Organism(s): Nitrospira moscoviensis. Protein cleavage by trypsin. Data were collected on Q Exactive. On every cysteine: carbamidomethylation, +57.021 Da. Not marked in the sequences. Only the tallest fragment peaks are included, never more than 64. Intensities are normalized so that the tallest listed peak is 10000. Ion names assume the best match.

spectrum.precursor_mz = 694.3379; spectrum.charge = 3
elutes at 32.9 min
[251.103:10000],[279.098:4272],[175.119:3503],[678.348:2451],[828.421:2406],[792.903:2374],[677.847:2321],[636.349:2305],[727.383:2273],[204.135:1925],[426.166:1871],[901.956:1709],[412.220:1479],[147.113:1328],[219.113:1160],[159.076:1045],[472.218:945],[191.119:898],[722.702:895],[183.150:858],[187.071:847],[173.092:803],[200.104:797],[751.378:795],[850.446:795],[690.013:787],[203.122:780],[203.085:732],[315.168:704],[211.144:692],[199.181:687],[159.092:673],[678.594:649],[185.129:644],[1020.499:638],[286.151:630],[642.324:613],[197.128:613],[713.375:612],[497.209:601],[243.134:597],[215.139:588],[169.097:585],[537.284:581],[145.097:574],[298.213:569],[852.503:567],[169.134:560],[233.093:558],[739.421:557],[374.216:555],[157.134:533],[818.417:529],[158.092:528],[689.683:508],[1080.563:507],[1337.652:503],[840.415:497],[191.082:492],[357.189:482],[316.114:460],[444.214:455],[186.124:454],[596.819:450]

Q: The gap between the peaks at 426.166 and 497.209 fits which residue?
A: The spacing of 71.043 matches alanine (A), whose residue mass is 71.037.

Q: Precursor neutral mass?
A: It is 2079.992 Da, since (m/z − 1.00728) × 3 gives that value.

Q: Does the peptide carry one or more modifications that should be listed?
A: Negative.

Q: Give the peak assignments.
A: 175.119 [y1]; 374.216 [y3]; 537.284 [y4]; 636.349 [y5]; 751.378 [y6]; 850.446 [y7]; 677.847 [y11++]; 727.383 [y12++]; 792.903 [y13++]; 828.421 [y14++]; 901.956 [y15++]; 279.098 [b2]; 426.166 [b3]; 497.209 [b4]; 158.092 [y1-NH3]; 286.151 [y2-NH3]; 357.189 [y3-NH3]; 1337.652 [y11-NH3]; 251.103 [a2]; 191.119 [internal FA-CO]; 200.104 [internal AQ]; 203.085 [internal AM]; 219.113 [internal FA]; 678.348 [y11++ isotope]

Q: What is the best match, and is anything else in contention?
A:
#1 DYFAMVYANRVDVYAQR (very high)

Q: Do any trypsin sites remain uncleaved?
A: Count: 1. Location: after R10.

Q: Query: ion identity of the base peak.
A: Peak at m/z 251.103, assigned a2: the first 2 residues (DY), charge 1+, minus CO.

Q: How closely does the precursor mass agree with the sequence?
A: Referenced to the computed m/z of 694.3352, the error is +3.9 ppm.

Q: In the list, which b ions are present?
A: b2, b3 and b4.